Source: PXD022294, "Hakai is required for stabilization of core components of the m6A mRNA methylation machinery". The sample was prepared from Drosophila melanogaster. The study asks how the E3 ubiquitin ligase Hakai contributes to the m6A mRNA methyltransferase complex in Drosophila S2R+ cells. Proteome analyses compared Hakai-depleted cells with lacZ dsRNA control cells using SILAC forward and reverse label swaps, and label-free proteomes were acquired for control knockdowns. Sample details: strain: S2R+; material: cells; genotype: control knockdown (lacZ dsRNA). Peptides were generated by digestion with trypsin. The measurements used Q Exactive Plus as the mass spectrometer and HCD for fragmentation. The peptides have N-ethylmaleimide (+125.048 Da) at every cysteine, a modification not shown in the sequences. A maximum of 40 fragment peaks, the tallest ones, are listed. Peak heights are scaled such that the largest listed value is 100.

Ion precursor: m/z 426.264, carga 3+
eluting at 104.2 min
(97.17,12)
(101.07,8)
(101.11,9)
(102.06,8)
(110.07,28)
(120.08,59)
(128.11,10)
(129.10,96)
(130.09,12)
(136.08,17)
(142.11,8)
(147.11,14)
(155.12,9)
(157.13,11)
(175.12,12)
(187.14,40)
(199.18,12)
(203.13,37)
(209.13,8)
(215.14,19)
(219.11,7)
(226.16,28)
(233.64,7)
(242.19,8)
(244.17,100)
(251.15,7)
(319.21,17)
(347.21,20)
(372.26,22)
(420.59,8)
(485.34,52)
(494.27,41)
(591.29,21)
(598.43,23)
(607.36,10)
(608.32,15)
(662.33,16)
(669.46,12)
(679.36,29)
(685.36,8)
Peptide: KAFFNALIKPK
Reliability: firm, 99%
Mods: none
Molecular formula: C63H101N15O13
Monoisotopic mass: 1275.7703 Da
Explained intensity: 69%
Source protein: RE02581p (Nrd1, Q5U158)
Location: 732-742
Matched peaks:
244.17  y2+
129.10  y1-H2O+
120.08  F immonium
485.34  y4+
494.27  b4+
679.36  b6+
226.16  y2-H2O+
598.43  y5+
372.26  y3+
591.29  b5-NH3+
347.21  b3+
319.21  a3+
662.33  b6-NH3+
608.32  b5+
147.11  y1+
669.46  y6+
130.09  y1-NH3+
101.11  a1+
242.19  internal-IK
420.59  precursor-NH3+++
219.11  internal-AF